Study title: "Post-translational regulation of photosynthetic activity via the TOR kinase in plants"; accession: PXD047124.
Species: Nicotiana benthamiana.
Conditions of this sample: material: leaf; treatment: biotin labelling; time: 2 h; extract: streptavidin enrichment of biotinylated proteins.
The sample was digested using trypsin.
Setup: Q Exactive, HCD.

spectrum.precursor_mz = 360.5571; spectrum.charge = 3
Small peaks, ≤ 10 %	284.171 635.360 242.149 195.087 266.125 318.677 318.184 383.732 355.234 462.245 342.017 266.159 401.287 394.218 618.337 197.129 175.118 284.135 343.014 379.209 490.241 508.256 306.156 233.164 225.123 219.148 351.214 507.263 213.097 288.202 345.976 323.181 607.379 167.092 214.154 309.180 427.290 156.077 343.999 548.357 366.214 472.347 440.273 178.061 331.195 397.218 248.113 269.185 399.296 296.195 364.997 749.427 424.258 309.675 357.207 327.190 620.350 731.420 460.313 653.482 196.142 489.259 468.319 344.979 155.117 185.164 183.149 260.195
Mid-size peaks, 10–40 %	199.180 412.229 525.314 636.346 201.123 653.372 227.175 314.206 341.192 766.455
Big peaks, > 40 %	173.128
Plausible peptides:
* SLLLQIAGHK | 99%
Modifications: none
Calculated monoisotopic mass: 1078.6499 Da
Backbone bonds with an ion: 7 of 9
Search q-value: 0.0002
Assigned peaks: 167.092 (internal GH-CO); 173.128 (a2+); 195.087 (internal GH); 199.180 (internal LL-CO); 201.123 (b2+); 214.154 (internal LQ-CO); 227.175 (internal LL); 242.149 (internal LQ); 266.125 (internal AGH); 266.159 (y2-H2O+); 284.171 (y2+); 296.195 (b3-H2O+); 314.206 (b3+); 318.677 (y6-NH3++); 323.181 (y3-H2O+); 327.190 (y6++); 341.192 (y3+); 355.234 (internal LLQ); 379.209 (internal IAGH); 383.732 (y7++); 394.218 (y4-H2O+); 399.296 (a4+); 412.229 (y4+); 427.290 (b4+); 440.273 (y8++); 468.319 (internal LLLQ); 525.314 (y5+); 636.346 (y6-NH3+); 653.372 (y6+); 749.427 (y7-NH3+); 766.455 (y7+)